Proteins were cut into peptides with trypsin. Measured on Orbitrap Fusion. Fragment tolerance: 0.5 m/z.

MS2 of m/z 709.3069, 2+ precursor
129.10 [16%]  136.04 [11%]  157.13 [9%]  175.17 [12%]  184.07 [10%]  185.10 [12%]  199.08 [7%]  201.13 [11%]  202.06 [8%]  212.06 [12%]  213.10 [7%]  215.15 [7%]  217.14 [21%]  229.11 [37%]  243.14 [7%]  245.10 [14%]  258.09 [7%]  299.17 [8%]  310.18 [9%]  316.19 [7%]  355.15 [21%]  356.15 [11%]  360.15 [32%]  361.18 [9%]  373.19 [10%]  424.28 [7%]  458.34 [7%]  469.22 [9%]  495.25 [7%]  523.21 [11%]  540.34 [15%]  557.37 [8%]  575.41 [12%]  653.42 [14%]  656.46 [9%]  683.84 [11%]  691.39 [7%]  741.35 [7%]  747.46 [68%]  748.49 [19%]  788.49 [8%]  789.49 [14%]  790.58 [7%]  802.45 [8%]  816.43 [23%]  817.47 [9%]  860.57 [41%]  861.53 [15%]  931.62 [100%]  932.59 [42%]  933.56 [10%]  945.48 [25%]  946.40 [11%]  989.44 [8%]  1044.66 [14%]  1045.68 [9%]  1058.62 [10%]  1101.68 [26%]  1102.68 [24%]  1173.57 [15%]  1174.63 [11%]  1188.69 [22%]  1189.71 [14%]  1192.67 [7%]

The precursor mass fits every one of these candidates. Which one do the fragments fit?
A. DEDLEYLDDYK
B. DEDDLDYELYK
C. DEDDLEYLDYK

Choice A, DEDLEYLDDYK. A count of matched b and y ions gives 9 for A, 5 for B and 5 for C.

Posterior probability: 99%
What each peak is:
mz,ion
129.10,y1-H2O
136.04,imm Y
217.14,a2
245.10,b2
310.18,y2
360.15,b3
361.18,b3 iso1
523.21,y4-NH3
540.34,y4
653.42,y5
816.43,y6
817.47,y6 iso1
945.48,y7
946.40,y7 iso1
1058.62,y8
1173.57,y9
1174.63,y9 iso1